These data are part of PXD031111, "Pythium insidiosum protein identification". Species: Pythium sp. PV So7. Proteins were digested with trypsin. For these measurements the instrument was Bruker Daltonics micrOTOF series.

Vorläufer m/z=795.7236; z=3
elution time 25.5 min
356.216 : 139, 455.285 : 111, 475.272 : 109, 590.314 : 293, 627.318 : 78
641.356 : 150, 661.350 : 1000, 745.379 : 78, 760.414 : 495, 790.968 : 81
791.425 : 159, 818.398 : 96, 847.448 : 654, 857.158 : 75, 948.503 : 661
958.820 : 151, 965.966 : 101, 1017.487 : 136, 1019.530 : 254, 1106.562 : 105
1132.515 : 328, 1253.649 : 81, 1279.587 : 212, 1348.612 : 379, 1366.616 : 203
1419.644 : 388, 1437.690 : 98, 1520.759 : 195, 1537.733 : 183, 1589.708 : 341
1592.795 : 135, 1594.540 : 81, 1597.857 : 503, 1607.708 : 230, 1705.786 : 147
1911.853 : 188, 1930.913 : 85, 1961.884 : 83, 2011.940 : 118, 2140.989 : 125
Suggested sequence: TTLTGM[Oxidation]TALISFFYATC[Carbamidomethyl]GSAQK, 40%
Precursor neutral mass: 2384.149 Da
What each peak is: 1019.53: b10, 1106.56: b11, 1132.52: y10, 1253.65: b12, 1279.59: y11, 1348.61: y12-H2O, 1366.62: y12, 1592.80: y14